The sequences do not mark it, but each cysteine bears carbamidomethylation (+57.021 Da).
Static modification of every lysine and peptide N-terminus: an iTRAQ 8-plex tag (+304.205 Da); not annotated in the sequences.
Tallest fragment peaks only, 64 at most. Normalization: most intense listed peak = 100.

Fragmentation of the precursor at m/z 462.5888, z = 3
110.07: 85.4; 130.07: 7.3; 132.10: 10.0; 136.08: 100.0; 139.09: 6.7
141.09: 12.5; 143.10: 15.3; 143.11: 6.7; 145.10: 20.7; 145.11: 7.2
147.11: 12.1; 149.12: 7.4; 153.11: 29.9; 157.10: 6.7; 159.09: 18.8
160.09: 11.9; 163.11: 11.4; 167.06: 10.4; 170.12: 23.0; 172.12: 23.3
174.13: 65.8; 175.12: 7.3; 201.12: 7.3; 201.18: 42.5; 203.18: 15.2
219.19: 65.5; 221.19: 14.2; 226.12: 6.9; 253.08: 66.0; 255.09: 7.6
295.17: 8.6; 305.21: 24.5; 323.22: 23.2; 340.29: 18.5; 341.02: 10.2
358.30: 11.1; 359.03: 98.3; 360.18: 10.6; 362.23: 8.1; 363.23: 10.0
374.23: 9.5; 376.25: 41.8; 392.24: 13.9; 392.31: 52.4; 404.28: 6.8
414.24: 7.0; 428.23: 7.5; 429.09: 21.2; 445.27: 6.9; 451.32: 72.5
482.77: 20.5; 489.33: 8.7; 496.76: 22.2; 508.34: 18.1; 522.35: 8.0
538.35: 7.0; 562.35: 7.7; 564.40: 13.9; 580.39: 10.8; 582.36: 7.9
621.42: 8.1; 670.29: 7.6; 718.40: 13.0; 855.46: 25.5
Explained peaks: 110.07: imm. H | 132.10: y1 | 136.08: imm. Y | 295.17: y2 | 376.25: b1 | 428.23: b5^2+ | 489.33: b2 | 496.76: b6^2+ | 718.40: b4 | 855.46: b5
Match: ALNDHHVYL (very likely, 85%); else something unlisted (long shot, 15%)
Chemical formula: C56[13C]7H96N17[15N]O17; Theoretical neutral mass: 1384.7406 Da; Mass error: +2.9 ppm; Matched intensity: 24%; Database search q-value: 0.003; Residues the ladder does not order: N3-D4

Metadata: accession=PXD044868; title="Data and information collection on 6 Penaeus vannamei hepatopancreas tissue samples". The sample was taken from Penaeus vannamei. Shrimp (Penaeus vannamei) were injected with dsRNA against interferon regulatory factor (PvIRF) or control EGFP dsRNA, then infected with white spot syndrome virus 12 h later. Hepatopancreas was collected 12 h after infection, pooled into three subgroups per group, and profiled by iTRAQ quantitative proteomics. The sample: material: hepatopancreas; treatment: white spot syndrome virus infection; time: 12 h post infection. Enzyme used for proteolysis: trypsin. Instrument = Q Exactive HF.